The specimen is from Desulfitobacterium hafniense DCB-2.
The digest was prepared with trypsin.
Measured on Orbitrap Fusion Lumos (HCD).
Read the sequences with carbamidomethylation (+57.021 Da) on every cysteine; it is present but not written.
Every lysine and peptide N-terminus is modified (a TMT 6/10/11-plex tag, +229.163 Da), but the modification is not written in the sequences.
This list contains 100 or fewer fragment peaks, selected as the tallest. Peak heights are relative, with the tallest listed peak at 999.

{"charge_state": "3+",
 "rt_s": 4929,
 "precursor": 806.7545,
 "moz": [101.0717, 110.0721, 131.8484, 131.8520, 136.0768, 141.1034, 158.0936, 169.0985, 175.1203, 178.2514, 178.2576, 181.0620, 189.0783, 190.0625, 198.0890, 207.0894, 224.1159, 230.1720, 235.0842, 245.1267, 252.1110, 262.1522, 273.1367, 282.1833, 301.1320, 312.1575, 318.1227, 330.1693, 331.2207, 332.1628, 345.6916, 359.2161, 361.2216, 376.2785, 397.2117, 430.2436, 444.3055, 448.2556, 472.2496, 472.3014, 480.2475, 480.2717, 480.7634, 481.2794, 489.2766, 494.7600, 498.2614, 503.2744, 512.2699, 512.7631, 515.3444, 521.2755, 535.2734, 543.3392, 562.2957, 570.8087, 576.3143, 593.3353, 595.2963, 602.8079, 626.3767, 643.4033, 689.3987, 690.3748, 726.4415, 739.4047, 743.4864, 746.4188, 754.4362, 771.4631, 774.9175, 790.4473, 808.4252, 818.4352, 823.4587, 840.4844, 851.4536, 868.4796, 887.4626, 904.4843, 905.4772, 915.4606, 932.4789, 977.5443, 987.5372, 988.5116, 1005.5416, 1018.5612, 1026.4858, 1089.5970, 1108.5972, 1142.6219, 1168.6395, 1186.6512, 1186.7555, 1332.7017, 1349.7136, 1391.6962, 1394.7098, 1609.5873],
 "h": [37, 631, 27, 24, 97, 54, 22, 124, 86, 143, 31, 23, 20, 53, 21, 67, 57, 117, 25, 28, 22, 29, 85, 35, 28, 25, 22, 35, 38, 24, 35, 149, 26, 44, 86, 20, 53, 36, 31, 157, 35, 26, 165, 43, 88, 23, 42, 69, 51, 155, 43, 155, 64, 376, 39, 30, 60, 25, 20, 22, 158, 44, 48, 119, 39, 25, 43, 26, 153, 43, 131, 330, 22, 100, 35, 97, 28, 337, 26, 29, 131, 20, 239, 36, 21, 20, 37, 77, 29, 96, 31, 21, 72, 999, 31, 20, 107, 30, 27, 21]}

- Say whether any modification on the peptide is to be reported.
  Yes. Reportable: oxidation on M4.

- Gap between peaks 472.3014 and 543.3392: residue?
  The gap amounts to 71.0378; the matching residue is alanine (A) at residue mass 71.0371.

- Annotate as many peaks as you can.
  175.12 (y1), 262.15 (y2), 361.22 (y3), 448.26 (y4), 576.31 (y5), 689.40 (y6), 790.45 (y7), 905.48 (y8), 1018.56 (y9), 1089.60 (y10), 1186.65 (y11), 1349.71 (y12), 359.22 (b1), 472.30 (b2), 543.34 (b3), 690.37 (b4), 818.44 (b5), 932.48 (b6), 535.27 (b7^2), 158.09 (y1-NH3), 245.13 (y2-NH3), 430.24 (y4-H2O), 887.46 (y8-H2O), 1168.64 (y11-H2O), 1332.70 (y12-NH3), 626.38 (b4-CH4SO), 754.44 (b5-CH4SO), 868.48 (b6-CH4SO), 1005.54 (b7-CH4SO), 331.22 (a1), 444.31 (a2), 515.34 (a3), 904.48 (a6), 141.10 (internal-PA-CO), 169.10 (internal-PA), 224.12 (internal-NH-CO), 252.11 (internal-NH), 273.14 (internal-HY-CO), 282.18 (internal-PAI), 301.13 (internal-HY), 312.16 (internal-IDT-H2O), 330.17 (internal-IDT), 332.16 (internal-YPA), 397.21 (internal-PAID), 498.26 (internal-PAIDT), 101.07 (imm Q), 110.07 (imm H), 136.08 (imm Y), 230.17 (cleaved tag)

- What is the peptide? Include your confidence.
  1. ELAM(+15.99)QNHYPAIDTLQSVSR (secure)

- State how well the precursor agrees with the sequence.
  Calculated m/z 806.7477 implies an error of +8.5 ppm.

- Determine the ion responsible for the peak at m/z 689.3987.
  m/z 689.3987 = y6; the last 6 residues (LQSVSR), charge 1+.

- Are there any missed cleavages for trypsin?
  No missed sites.